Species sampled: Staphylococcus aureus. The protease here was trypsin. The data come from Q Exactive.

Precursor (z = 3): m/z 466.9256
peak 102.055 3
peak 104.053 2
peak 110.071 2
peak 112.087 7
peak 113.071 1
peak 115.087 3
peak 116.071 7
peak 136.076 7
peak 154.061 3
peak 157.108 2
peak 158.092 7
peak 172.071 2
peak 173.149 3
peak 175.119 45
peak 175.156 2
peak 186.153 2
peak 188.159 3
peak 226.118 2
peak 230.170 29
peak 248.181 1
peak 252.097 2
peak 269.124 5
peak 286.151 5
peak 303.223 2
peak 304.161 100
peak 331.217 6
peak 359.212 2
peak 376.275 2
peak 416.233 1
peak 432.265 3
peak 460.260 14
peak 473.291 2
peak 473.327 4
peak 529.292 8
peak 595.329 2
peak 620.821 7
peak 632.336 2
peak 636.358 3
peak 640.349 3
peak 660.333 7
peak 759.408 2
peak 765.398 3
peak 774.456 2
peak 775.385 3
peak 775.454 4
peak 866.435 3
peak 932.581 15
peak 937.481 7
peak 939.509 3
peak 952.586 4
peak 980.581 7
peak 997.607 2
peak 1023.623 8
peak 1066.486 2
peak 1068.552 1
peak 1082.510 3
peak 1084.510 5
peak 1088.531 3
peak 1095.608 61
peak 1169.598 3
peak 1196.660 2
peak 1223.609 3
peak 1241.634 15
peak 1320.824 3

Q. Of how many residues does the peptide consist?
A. Number of residues: 7.

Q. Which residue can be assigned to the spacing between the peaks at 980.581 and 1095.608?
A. The difference is 115.027, which corresponds to aspartate (D), residue mass 115.027.

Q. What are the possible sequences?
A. [+229.1629]-TEYK[+229.1629]DER (prob. 98%)

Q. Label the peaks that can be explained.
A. 175.119 y1, 304.161 y2, 939.509 y5, 1068.552 y6, 331.217 b1, 460.260 b2, 980.581 b4, 1095.608 b5, 157.108 y1-H2O, 158.092 y1-NH3, 286.151 y2-H2O, 303.223 a1, 432.265 a2, 595.329 a3, 952.586 a4, 473.291 int(K[+229.1629]D), 636.358 int(YK[+229.1629]D), 765.398 int(EYK[+229.1629]D), 102.055 E immonium, 112.087 R-NH3 immonium, 136.076 Y immonium, 230.170 whole tag

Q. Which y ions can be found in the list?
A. y1, y2, y5 and y6.

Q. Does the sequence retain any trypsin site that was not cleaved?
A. 1 in total, after K4.

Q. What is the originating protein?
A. MAP domain-containing protein (GF572_11340, A0A6A8G0I2), residues 84 to 90; it is shared, with other genes numbering 4.

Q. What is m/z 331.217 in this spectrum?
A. You are looking at b1 at m/z 331.217, which corresponds to the first residue (T), charge 1+.